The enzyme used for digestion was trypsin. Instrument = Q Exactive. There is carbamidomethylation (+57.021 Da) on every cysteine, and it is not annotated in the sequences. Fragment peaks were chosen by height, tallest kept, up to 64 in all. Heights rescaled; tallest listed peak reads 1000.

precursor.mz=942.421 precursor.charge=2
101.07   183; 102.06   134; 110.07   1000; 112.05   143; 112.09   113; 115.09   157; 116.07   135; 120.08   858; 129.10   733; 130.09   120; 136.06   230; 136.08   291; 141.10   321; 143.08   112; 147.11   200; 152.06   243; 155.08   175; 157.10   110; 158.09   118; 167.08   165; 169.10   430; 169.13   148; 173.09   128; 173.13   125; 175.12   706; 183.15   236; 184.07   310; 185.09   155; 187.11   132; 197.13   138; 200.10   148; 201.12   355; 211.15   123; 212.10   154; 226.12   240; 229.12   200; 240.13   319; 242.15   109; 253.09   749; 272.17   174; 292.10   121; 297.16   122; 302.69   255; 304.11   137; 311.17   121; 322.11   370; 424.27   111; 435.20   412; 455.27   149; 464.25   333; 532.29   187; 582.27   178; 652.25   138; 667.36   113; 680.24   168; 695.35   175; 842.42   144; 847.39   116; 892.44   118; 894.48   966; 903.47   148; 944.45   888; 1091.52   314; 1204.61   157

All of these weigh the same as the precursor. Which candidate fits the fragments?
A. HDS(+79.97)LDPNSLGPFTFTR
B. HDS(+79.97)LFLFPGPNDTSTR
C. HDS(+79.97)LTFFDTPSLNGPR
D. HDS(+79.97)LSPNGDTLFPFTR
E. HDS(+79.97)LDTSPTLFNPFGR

(B)
Counting the matched b and y ions gives 2 for A, 8 for B, 3 for C, 3 for D and 2 for E.

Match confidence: 99%
Annotation: 175.12 y1 | 464.25 y4 | 847.39 y8 | 944.45 y9 | 1091.52 y10 | 1204.61 y11 | 253.09 b2 | 680.24 b5 | 158.09 y1-NH3 | 322.11 b3-H3PO4 | 435.20 b4-H3PO4 | 582.27 b5-H3PO4 | 695.35 b6-H3PO4 | 842.42 b7-H3PO4 | 652.25 a5 | 155.08 int(PG) | 212.10 int(PN) | 110.07 immonium H | 112.09 immonium R-NH3 | 120.08 immonium F